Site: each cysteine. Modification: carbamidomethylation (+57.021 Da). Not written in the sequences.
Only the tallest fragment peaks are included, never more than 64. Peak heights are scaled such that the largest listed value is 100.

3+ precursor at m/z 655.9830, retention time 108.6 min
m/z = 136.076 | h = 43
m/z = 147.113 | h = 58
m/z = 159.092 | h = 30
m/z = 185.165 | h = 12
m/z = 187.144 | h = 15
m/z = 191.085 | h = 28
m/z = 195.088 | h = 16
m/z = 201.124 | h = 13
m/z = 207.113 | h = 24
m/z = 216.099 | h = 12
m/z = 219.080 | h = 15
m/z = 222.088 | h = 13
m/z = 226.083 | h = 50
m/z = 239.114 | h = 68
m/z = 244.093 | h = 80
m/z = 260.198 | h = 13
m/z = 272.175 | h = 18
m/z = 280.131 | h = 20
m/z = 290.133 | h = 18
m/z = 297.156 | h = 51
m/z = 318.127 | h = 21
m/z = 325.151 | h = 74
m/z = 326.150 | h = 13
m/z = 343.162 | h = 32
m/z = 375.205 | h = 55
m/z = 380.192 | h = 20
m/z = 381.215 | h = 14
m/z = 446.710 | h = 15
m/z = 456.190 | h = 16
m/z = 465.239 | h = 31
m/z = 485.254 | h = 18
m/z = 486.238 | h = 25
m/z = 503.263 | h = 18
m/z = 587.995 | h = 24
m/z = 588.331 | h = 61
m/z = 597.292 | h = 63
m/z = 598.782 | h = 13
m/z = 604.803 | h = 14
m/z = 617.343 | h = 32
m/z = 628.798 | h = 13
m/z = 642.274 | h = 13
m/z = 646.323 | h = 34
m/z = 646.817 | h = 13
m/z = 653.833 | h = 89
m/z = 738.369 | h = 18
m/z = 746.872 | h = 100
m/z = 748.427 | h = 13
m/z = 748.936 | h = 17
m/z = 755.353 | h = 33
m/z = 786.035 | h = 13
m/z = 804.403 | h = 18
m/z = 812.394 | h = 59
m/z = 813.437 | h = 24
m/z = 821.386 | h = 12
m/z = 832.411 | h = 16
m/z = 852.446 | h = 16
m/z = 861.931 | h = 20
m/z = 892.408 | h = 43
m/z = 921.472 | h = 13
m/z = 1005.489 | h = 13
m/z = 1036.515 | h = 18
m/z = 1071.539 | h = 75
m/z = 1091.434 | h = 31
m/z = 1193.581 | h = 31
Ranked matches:
1. ENVMWLSTIHHDQPMK (prob. 99%)
Molecular formula: C86H132N24O25S2
Error: +1.8 ppm
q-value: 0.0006
Organism: Mus musculus
Stretches of unproven order: E1-N2, S7-T8, H11-D12, P14-M15
Fragment matches:
- 147.113: y1
- 159.092: immonium W
- 201.124: int. LS
- 216.099: a2
- 226.083: b2-H2O
- 244.093: b2
- 290.133: int. MW-CO
- 318.127: int. MW
- 325.151: b3-H2O
- 343.162: b3
- 375.205: y3
- 446.710: y7++
- 456.190: b4-H2O
- 485.254: y4-H2O
- 486.238: y4-NH3
- 503.263: y4
- 597.292: y10++
- 642.274: b5-H2O
- 653.833: y11++
- 738.369: y12-NH3++
- 746.872: y12++
- 755.353: y6
- 812.394: y13++
- 861.931: y14++
- 892.408: y7
- 1005.489: y8
- 1193.581: y10

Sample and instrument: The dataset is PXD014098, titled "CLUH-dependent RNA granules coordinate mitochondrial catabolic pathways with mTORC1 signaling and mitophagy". The sample was obtained from Mus musculus. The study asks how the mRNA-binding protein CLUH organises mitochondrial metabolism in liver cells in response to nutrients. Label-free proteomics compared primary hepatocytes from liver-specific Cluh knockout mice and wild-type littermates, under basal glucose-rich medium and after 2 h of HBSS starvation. Sample details: material: primary hepatocytes; genotype: liver-specific Cluh knockout. Protease used: trypsin. Setup: Q Exactive, HCD.